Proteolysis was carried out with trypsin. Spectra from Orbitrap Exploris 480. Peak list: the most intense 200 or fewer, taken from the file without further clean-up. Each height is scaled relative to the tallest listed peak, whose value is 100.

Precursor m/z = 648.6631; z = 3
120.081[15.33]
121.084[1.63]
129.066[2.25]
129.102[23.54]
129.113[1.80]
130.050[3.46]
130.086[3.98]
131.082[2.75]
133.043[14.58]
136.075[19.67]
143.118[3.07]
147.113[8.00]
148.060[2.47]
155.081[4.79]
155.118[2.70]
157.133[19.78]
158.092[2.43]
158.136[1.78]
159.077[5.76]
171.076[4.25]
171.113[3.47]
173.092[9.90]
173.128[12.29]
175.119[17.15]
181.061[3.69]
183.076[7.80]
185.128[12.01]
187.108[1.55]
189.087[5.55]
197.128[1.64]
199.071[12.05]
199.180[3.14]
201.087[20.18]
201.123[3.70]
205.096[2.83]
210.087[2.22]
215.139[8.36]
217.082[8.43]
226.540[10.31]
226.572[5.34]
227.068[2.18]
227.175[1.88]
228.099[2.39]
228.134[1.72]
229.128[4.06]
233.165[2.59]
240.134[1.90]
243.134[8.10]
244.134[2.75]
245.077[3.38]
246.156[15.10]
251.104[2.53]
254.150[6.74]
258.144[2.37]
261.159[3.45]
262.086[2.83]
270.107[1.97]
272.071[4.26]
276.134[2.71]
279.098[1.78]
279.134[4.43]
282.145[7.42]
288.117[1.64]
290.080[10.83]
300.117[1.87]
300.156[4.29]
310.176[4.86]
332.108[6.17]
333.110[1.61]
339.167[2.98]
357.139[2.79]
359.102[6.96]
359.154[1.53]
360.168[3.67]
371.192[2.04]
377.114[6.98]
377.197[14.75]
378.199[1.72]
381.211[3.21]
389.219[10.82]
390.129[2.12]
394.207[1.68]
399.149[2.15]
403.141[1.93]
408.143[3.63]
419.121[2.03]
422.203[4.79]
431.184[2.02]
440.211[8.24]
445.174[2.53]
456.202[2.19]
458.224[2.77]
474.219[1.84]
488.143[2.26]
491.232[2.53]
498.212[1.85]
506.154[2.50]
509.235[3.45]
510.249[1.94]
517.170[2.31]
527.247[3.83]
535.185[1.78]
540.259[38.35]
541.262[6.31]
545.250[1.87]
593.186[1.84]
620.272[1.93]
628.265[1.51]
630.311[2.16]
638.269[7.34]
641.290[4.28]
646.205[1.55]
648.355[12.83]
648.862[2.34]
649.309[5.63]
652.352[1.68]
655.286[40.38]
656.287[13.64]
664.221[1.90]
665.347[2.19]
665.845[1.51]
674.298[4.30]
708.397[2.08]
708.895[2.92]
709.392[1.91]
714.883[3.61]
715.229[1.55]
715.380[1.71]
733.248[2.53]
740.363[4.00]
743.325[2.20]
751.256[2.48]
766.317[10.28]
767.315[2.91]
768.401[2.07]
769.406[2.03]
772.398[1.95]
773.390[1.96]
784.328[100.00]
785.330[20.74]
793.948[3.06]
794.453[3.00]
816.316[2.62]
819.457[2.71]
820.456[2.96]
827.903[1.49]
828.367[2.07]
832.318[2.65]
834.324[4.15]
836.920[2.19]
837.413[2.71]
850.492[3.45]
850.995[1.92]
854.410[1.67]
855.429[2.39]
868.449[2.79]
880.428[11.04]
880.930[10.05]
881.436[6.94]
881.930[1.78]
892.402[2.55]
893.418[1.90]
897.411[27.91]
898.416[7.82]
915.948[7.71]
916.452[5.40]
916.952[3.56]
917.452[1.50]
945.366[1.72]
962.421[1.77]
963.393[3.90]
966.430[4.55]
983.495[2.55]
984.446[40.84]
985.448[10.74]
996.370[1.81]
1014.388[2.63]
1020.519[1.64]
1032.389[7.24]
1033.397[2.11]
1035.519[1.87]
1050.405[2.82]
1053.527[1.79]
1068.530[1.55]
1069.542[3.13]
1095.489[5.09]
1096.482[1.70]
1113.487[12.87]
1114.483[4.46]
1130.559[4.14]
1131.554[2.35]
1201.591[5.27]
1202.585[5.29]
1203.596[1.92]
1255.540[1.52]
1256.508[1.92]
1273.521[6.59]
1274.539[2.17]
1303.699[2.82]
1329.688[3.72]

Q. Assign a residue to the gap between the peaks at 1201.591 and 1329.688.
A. Peak-to-peak difference 128.097; matches lysine (K), residue mass 128.095.

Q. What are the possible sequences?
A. LASEDVKAFDKVMEAYK (confidence 0.99)

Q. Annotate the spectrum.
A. 120.081 -> immonium F; 121.084 -> immonium F isotope; 129.102 -> y1-H2O; 130.086 -> y1-NH3; 136.075 -> immonium Y; 147.113 -> y1; 157.133 -> a2; 158.136 -> a2 isotope; 185.128 -> b2; 254.150 -> b3-H2O; 310.176 -> y2; 381.211 -> y3; 498.212 -> b5-H2O; 510.249 -> y4; 641.290 -> y5; 652.352 -> b12 2+; 665.347 -> y11 2+; 665.845 -> y11 2+ isotope; 714.883 -> y12 2+; 715.380 -> y12 2+ isotope; 740.363 -> y6; 772.398 -> y13 2+; 773.390 -> b14-H2O 2+; 827.903 -> y14-H2O 2+; 836.920 -> y14 2+; 868.449 -> y7; 880.428 -> y15 2+; 880.930 -> y15 2+ isotope; 881.436 -> y15 2+ 2nd isotope; 881.930 -> y15 2+ 3rd isotope; 915.948 -> y16 2+; 916.452 -> y16 2+ isotope; 916.952 -> y16 2+ 2nd isotope; 917.452 -> y16 2+ 3rd isotope; 983.495 -> y8; 1130.559 -> y9; 1131.554 -> y9 isotope; 1201.591 -> y10; 1202.585 -> y10 isotope; 1203.596 -> y10 2nd isotope; 1303.699 -> b12; 1329.688 -> y11

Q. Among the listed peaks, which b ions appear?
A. b2 and b12.